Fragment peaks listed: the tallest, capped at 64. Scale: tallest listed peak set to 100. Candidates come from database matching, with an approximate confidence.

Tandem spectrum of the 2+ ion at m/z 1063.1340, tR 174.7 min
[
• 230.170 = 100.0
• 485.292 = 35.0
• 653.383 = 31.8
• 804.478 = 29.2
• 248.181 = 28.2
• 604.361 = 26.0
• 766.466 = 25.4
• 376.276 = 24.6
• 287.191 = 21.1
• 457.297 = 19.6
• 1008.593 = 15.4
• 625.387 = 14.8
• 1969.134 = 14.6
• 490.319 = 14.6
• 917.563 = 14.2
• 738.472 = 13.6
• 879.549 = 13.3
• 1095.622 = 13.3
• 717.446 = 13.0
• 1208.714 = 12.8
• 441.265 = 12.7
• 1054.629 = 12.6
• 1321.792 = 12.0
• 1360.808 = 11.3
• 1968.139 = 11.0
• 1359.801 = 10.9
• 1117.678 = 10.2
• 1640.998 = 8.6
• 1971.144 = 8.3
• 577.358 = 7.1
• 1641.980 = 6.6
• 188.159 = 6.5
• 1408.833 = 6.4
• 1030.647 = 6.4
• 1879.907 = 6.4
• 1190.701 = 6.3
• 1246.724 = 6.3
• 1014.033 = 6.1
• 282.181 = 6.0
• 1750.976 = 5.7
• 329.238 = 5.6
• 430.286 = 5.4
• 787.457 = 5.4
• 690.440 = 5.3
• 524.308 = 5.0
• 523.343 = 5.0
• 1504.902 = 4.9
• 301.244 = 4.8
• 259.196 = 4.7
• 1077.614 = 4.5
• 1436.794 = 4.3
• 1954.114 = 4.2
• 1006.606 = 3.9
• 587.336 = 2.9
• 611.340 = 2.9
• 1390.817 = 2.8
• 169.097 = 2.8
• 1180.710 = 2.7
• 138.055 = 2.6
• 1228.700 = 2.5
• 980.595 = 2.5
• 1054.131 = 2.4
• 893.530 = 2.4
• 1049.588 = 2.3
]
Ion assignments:
m/z 376.276: y1+ +K(tmt)
m/z 490.319: y2+ +N
m/z 604.361: y3+ +N
m/z 717.446: y4+ +I
m/z 804.478: y5+ +S
m/z 917.563: y6+ +I
m/z 1030.647: y7+ +L
m/z 1117.678: y8+ +S
m/z 1246.724: y9+ +E
m/z 1359.801: y10+ +L
m/z 287.191: b1+ +(tmt)-G
m/z 485.292: b3+ +PT
m/z 653.383: b5+ +PA
m/z 766.466: b6+ +I
m/z 879.549: b7+ +L
m/z 1008.593: b8+ +E
m/z 1095.622: b9+ +S
m/z 1208.714: b10+ +L
m/z 1321.792: b11+ +I
m/z 1408.833: b12+ +S
m/z 587.336: y3-NH3+
m/z 787.457: y5-NH3+
m/z 1228.700: y9-H2O+
m/z 1077.614: b9-H2O+
m/z 1190.701: b10-H2O+
m/z 1390.817: b12-H2O+
m/z 259.196: a1+
m/z 457.297: a3+
m/z 625.387: a5+
m/z 738.472: a6+
m/z 980.595: a8+
m/z 1180.710: a10+
m/z 1054.131: p-H2O++
m/z 1054.629: p-NH3++
m/z 169.097: internal PA
m/z 282.181: internal PAI
m/z 524.308: internal PAILE
m/z 611.340: internal PAILES
m/z 230.170: cleaved tag
m/z 1360.808: y10+ isotope
Suggested sequence: (tmt)-GPTPAILESLISINNK(tmt) - 99%
Modifications: a TMT 6/10/11-plex tag on the N-terminus and a TMT 6/10/11-plex tag on K16
Formula: C90[13C]8H167N21[15N]2O28
Theoretical neutral mass: 2124.2560 Da
Error: -1.2 ppm
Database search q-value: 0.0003
Organism: Homo sapiens

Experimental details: Sample source (organism): Homo sapiens. Sample details: material: lung tissue; clinical group: never-smoker lung adenocarcinoma without EGFR or ALK alteration; extract: tryptic peptides, high-pH reversed-phase fraction, global proteome; fraction: 23. The protease used was trypsin. The instrument in this experiment was Q Exactive; ions were fragmented by HCD.